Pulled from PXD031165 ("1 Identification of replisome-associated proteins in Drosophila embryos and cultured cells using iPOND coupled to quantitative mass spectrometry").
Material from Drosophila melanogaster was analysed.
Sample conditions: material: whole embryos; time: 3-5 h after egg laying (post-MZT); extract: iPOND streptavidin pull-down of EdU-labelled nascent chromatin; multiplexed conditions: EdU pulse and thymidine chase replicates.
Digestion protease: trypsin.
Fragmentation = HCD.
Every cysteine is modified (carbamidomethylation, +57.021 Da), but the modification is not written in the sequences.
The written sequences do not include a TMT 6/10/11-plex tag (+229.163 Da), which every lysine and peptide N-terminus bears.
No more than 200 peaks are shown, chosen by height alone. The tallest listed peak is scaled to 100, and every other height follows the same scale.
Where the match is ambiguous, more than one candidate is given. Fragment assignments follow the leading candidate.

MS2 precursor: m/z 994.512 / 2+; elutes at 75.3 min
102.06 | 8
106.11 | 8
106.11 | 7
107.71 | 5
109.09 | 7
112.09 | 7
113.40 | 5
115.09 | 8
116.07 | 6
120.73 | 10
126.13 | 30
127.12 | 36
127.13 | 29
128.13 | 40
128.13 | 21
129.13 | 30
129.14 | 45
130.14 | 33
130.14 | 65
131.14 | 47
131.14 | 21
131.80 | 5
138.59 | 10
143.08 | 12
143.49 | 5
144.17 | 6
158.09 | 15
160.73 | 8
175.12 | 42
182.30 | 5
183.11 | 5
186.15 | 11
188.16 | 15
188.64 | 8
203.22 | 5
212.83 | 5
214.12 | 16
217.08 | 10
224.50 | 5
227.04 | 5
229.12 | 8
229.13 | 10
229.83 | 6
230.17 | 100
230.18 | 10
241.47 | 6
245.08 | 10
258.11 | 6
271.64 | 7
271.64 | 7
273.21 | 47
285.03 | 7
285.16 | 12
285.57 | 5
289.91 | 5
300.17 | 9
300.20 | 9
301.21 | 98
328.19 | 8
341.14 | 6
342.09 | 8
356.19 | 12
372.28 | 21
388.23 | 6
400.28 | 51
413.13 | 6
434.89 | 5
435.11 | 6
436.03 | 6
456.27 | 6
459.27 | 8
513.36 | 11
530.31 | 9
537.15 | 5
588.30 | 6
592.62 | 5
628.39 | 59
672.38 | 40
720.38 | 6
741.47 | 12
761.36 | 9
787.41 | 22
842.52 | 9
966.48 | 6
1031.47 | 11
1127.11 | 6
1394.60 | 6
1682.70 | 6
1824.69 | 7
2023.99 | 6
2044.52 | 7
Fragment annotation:
- 230.17: tag ion
- 301.21: b1
- 130.14: reporter
- 628.39: b4
- 400.28: b2
- 131.14: reporter
- 273.21: a1
- 129.14: reporter
- 175.12: y1
- 128.13: reporter
- 672.38: y8
- 127.12: reporter
- 130.14: reporter
- 129.13: reporter
- 126.13: reporter
- 127.13: reporter
- 787.41: y9
- 372.28: a2
- 131.14: reporter
- 128.13: reporter
- 214.12: int. AAA
- 158.09: y1-NH3
- 143.08: int. AA
- 285.16: int. AAAA
- 741.47: b5
- 513.36: b3
- 1031.47: y11
- 245.08: int. DE
- 217.08: int. TD
- 229.13: y2-NH3
- 300.17: y3-NH3
- 530.31: y6
- 842.52: b6
- 328.19: int. VID
- 102.06: imm(E)
- 115.09: int. AA-CO
- 459.27: y5
- 229.12: int. ID
- 112.09: imm(R-NH3)
- 258.11: int. DAA
- 388.23: y4
Candidate peptides:
- AVIDLTDEDDAAAAAAAR (99%)
Mods: only the fixed ones; Chemical formula: C80[13C]4H139N22[15N]O32; Calculated mass: 1987.0061 Da; Explained intensity: 76%; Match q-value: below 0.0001; From protein: BcDNA.LD26050 (wde, Q7KMH9); Protein positions: 1199-1216; Organism: Drosophila melanogaster; Order taken from the database: E8-D9